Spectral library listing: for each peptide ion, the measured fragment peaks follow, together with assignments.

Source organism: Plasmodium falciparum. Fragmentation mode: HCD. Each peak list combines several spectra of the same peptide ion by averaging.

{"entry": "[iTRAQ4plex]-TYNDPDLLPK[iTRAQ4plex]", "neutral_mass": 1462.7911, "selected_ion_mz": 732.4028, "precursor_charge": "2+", "mz_values": [136.076, 145.109, 163.120, 213.087, 218.162, 228.183, 246.157, 291.214, 301.198, 326.171, 370.256, 386.264, 388.267, 409.219, 495.268, 501.351, 523.263, 566.305, 614.436, 620.279, 621.263, 636.286, 637.288, 638.290, 735.343, 808.505, 826.515, 850.369, 935.457, 941.541, 963.453, 1048.544, 1076.535], "intensity_values": [22, 100, 12, 42, 42, 21, 45, 121, 11, 54, 57, 19, 1000, 20, 19, 71, 104, 15, 63, 29, 40, 17, 22, 685, 12, 10, 223, 168, 21, 11, 114, 13, 56], "ion": ["Y immonium", "whole tag", "", "internal DP", "a1+", "", "b1+", "y1+", "", "internal PDL", "y2-H2O+", "", "y2+", "b2+", "a3+", "y3+", "b3+", "", "y4+", "b4-H2O+", "b4-NH3+", "", "", "b4+", "b5+", "y6-H2O+", "y6+", "b6+", "a7+", "y7+", "b7+", "a8+", "b8+"]}
Assignment confidence: 99%

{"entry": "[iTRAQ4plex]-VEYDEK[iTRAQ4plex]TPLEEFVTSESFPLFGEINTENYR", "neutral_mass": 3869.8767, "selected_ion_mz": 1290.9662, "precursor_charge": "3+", "mz_values": [145.108, 145.113, 175.119, 183.149, 189.087, 211.144, 216.182, 217.082, 228.182, 244.177, 286.103, 291.215, 334.140, 338.182, 340.186, 358.212, 373.220, 402.247, 435.198, 452.225, 469.229, 503.296, 536.284, 544.278, 568.298, 577.303, 581.268, 616.297, 651.311, 668.375, 682.314, 682.373, 732.895, 746.893, 779.330, 780.351, 796.359, 797.419, 797.919, 802.409, 810.412, 810.915, 811.415, 870.951, 884.449, 884.949, 909.444, 934.484, 971.519, 976.001, 1024.556, 1038.483, 1052.551, 1095.506, 1109.575, 1135.589, 1153.599, 1242.575, 1355.663, 1356.659, 1452.712, 1600.783, 1686.810, 1687.817], "intensity_values": [183, 62, 163, 321, 58, 250, 68, 58, 56, 110, 58, 120, 67, 72, 99, 64, 147, 98, 67, 192, 114, 69, 100, 109, 112, 170, 70, 64, 374, 123, 90, 219, 73, 477, 58, 130, 180, 68, 96, 74, 82, 109, 1000, 177, 65, 428, 242, 116, 58, 73, 57, 71, 220, 363, 68, 179, 207, 275, 74, 77, 566, 64, 69, 78], "ion": ["whole tag", "", "y1+", "internal PL-CO", "internal TS", "internal PL", "a1+", "internal SE", "", "b1+", "", "", "internal FGE", "y2+", "internal PLE", "internal FPL", "b2+", "internal EK[iTRAQ4plex]", "y3-NH3+", "y3+", "internal PLEE", "internal EK[iTRAQ4plex]T", "b3+", "internal PLFGE", "b7-H2O++", "b7++", "y4+", "internal PLEEF", "b4+", "", "y5+", "b9++", "", "b10++", "y6-NH3+", "b5+", "y6+", "", "", "b11-H2O++", "", "", "b11++", "", "", "b12++", "y7+", "b13++", "", "b14-H2O++", "a6+", "y8+", "b6+", "y9+", "", "b7-H2O+", "b7+", "y10+", "y11+", "y11+ isotope", "y12+", "", "y14+", "y14+ isotope"]}
Assignment confidence: 99%

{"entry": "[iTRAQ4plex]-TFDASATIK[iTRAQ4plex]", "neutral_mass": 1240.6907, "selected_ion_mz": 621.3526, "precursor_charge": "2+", "mz_values": [110.072, 136.076, 145.109, 147.113, 159.077, 163.119, 175.119, 202.130, 218.162, 221.129, 228.183, 242.114, 246.157, 246.193, 260.124, 263.103, 289.212, 291.215, 301.200, 327.130, 331.162, 348.237, 365.231, 388.269, 393.226, 404.299, 410.252, 428.180, 487.337, 490.243, 505.348, 506.251, 507.252, 508.253, 558.376, 575.246, 576.385, 579.291, 590.352, 599.344, 611.347, 611.849, 612.349, 638.328, 645.407, 648.312, 663.417, 666.323, 676.295, 716.444, 719.349, 734.455, 737.359, 794.379, 820.397, 831.470, 838.408, 849.482, 933.483, 978.539, 996.550, 1053.572, 1079.589, 1097.598], "intensity_values": [77, 47, 336, 28, 23, 32, 46, 24, 314, 26, 53, 31, 308, 38, 31, 25, 32, 1000, 29, 26, 37, 55, 32, 45, 69, 371, 30, 53, 26, 33, 315, 27, 31, 807, 28, 25, 208, 221, 24, 121, 32, 36, 198, 24, 34, 106, 284, 112, 25, 47, 91, 452, 75, 30, 142, 22, 62, 185, 32, 24, 234, 30, 71, 424], "ion": ["", "", "whole tag", "", "internal AS", "", "", "", "a1+", "", "", "internal SAT-H2O", "b1+", "", "internal SAT", "internal FD", "", "y1+", "", "", "internal ASAT", "", "a2+", "", "b2+", "y2+", "", "", "y3-H2O+", "b3-H2O+", "y3+", "", "", "b3+", "y4-H2O+", "", "y4+", "b4+", "", "", "", "", "precursor-H2O++", "a5+", "y5-H2O+", "b5-H2O+", "y5+", "b5+", "", "y6-H2O+", "b6-H2O+", "y6+", "b6+", "", "b7-H2O+", "y7-H2O+", "b7+", "y7+", "b8-H2O+", "y8-H2O+", "y8+", "", "", ""]}
Assignment confidence: 99%

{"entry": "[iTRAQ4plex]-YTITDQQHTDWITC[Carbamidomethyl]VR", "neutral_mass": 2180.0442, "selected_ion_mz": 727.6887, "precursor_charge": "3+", "mz_values": [101.071, 102.055, 110.072, 129.103, 133.044, 136.076, 145.108, 147.113, 156.077, 158.093, 159.092, 175.120, 183.150, 187.145, 201.124, 215.140, 217.083, 221.104, 228.135, 228.183, 239.115, 244.094, 249.099, 257.162, 258.194, 265.119, 274.189, 280.180, 291.216, 308.174, 354.142, 378.249, 388.270, 391.212, 404.301, 409.223, 417.193, 420.261, 434.220, 478.281, 494.312, 504.297, 518.241, 522.308, 535.268, 585.282, 594.286, 605.345, 623.356, 648.352, 674.321, 713.838, 720.372, 721.690, 722.023, 738.383, 755.410, 834.433, 866.442, 883.470, 949.460, 994.502, 1050.509, 1187.568], "intensity_values": [156, 84, 1000, 138, 73, 365, 397, 78, 55, 53, 118, 321, 58, 95, 55, 93, 74, 82, 58, 74, 105, 100, 56, 60, 79, 63, 63, 70, 465, 189, 53, 143, 64, 56, 79, 204, 64, 61, 89, 78, 68, 57, 62, 219, 256, 122, 72, 109, 90, 197, 106, 54, 65, 62, 97, 326, 87, 492, 133, 62, 295, 99, 361, 140], "ion": ["Q immonium", "", "H immonium", "", "C(cam) immonium", "Y immonium", "whole tag", "", "", "y1-NH3+", "W immonium", "y1+", "", "internal TI-CO", "", "internal TI", "internal TD", "internal HT-H2O", "", "", "internal HT", "internal DQ", "", "y2-NH3+", "", "", "y2+", "a1+", "", "b1+", "internal HTD", "", "", "b2-H2O+", "", "b2+", "y3-NH3+", "", "y3+", "", "a3+", "b3-H2O+", "y4-NH3+", "b3+", "y4+", "y9-H2O++", "y9++", "b4-H2O+", "b4+", "y5+", "b10++", "y11-NH3++", "b5-H2O+", "precursor-H2O+++", "precursor-NH3+++", "b5+", "", "y6+", "b6+", "", "y7+", "b7+", "y8+", "y9+"]}
Assignment confidence: 99%

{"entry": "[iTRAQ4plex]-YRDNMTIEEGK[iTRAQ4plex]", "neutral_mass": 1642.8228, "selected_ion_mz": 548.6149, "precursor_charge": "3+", "mz_values": [136.076, 145.108, 175.119, 187.145, 213.087, 228.183, 232.641, 241.082, 254.162, 290.155, 291.216, 338.663, 346.233, 347.176, 348.237, 374.697, 398.199, 398.699, 402.247, 405.258, 412.697, 420.259, 440.219, 440.714, 441.204, 449.223, 454.215, 459.270, 462.724, 463.221, 477.280, 496.759, 497.750, 505.765, 510.758, 519.763, 521.248, 536.942, 540.304, 542.611, 562.275, 570.297, 579.301, 584.284, 588.313, 606.323, 648.806, 676.324, 693.346, 719.409, 741.861, 750.368, 796.391, 807.359, 820.456, 824.387, 881.406, 890.398, 897.439, 907.423, 925.435, 1010.524, 1038.518, 1065.540], "intensity_values": [30, 183, 32, 36, 44, 47, 68, 31, 94, 304, 570, 53, 35, 294, 1000, 84, 29, 258, 153, 120, 161, 173, 61, 51, 256, 276, 590, 346, 32, 432, 662, 43, 35, 67, 89, 147, 28, 26, 48, 228, 66, 69, 164, 302, 460, 942, 93, 101, 155, 284, 29, 183, 90, 39, 86, 143, 109, 36, 83, 195, 199, 52, 44, 27], "ion": ["Y immonium", "whole tag", "", "", "", "", "b2++", "", "", "b3++", "y1+", "b4-NH3++", "", "b4++", "y2+", "", "", "", "", "", "b5++", "", "", "", "", "", "b6-H2O++", "y3-H2O+", "", "b6++", "y3+", "", "", "", "b7-H2O++", "b7++", "", "", "", "precursor-H2O+++", "b3-NH3+", "", "b3+", "b8++", "y4-H2O+", "y4+", "b9++", "b4-NH3+", "b4+", "y5+", "", "", "a5+", "b5-NH3+", "y6+", "b5+", "", "", "a6+", "b6-H2O+", "b6+", "a7+", "b7+", "y8+"]}
Assignment confidence: 99%